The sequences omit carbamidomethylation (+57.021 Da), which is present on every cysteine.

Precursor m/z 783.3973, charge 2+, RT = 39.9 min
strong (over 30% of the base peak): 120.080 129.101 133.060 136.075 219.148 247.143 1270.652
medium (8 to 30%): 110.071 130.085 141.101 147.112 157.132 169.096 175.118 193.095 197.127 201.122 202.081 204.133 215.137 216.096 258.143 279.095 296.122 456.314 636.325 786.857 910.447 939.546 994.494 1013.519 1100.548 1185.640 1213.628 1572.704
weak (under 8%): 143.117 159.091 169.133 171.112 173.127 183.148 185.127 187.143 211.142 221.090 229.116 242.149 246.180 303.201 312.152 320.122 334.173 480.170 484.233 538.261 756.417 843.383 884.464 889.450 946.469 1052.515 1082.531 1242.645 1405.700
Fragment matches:
y1+ +N 133.060
y2+ +Y 296.122
b2+ +LA 185.127
b9+ 1013.519
b10+ +S 1100.548
b11+ +L 1213.628
b12+ +G 1270.652
y2-NH3+ 279.095
b10-H2O+ 1082.531
a2+ 157.132
a11+ 1185.640
internal SLG 258.143
internal LGY 334.173
Y immonium 136.075
Interpretation: LADISRVEESLGYN
Chance of being right: 85%
Modifications: none; Calculated monoisotopic mass: 1564.7733 Da; Mass error: +4.3 ppm; Intensity explained: 29%; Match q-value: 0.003; Neutral mass: 1564.780 Da; Termini: one end was not made by the enzyme; Residues the ladder does not order: L1-A2, D3-E9

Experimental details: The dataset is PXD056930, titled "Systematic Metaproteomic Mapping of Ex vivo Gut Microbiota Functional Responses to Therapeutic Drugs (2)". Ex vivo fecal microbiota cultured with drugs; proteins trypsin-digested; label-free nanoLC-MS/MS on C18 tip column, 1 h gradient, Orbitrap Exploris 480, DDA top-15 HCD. Sample conditions: organism: human gut metagenome; material: feces (ex vivo cultured gut microbiota). Digestion was done with trypsin. Setup: Orbitrap Exploris 480, HCD.